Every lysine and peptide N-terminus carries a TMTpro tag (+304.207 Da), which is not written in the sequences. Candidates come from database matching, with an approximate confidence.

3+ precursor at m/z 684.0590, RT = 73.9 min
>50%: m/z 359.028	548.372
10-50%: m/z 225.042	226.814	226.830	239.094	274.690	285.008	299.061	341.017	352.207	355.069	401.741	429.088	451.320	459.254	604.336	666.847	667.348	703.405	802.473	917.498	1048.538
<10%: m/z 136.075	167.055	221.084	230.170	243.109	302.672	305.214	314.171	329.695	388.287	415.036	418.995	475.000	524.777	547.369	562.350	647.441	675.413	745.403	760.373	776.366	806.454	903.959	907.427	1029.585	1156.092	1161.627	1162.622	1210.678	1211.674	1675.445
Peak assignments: 451.320: y1; 548.372: y2; 274.690: y2++; 647.441: y3; 604.336: b3; 703.405: b4; 802.473: b5; 917.498: b6; 1048.538: b7; 1161.627: b8; 459.254: b2-NH3; 675.413: a4; 243.109: int NGA; 314.171: int VVD; 305.214: whole tag; 1162.622: b8 isotope
Sequences that fit: {"NGQVVDMLNGAVPK": "near certain"}
PTMs: only the fixed ones
Calculated mass: 2049.1538 Da
Precursor error: +0.7 ppm
Intensity explained: 38%
Bonds covered: 9 of 13
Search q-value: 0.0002
Residues the ladder does not order: N1-Q3, N9-A11

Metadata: Protein cleavage by trypsin. What were the spectra measured on? Orbitrap Fusion Lumos.